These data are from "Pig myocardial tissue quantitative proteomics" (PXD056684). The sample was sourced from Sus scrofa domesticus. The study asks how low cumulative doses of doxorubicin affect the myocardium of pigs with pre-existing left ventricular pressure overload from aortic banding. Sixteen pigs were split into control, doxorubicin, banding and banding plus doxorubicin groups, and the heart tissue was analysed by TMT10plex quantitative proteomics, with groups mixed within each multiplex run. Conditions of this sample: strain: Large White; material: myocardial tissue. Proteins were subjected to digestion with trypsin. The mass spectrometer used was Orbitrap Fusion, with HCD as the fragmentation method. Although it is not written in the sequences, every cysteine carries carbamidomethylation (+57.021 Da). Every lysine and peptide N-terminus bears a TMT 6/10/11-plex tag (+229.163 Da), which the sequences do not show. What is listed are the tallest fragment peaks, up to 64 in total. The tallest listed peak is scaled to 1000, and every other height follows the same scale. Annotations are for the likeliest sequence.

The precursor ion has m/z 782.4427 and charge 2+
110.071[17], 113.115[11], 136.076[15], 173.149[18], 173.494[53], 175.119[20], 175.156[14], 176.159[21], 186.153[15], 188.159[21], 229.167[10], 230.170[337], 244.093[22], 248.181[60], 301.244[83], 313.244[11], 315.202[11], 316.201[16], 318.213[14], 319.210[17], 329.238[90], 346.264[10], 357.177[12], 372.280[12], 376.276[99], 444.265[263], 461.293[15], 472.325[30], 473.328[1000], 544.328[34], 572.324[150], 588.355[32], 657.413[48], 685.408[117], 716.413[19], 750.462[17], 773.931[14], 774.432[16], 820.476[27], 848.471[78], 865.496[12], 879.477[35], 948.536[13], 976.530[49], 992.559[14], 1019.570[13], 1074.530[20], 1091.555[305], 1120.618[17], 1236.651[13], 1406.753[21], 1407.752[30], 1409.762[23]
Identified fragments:
y1 +K: 376.276
y2 +P: 473.328
y3 +D: 588.355
y4 +Q: 716.413
y5 +Y: 879.477
y6 +L: 992.559
y7 +Q: 1120.618
b1 +V: 329.238
b2 +D: 444.265
b3 +Q: 572.324
b4 +L: 685.408
b5 +Y: 848.471
b6 +Q: 976.530
b7 +D: 1091.555
b7-NH3: 1074.530
a1: 301.244
a3: 544.328
a4: 657.413
a5: 820.476
a6: 948.536
prec-NH3 2+: 773.931
int DQ: 244.093
int DQL: 357.177
imm(Y): 136.076
intact tag: 230.170
prec-NH3 2+ iso1: 774.432
Rank 1: VDQLYQDPK [99%]
PTMs: only the fixed ones; Formula: C65[13C]8H116N14[15N]2O21; Precursor error: -0.1 ppm; Matched intensity: 85%; Bond coverage: 8 of 8; Stretches of unproven order: none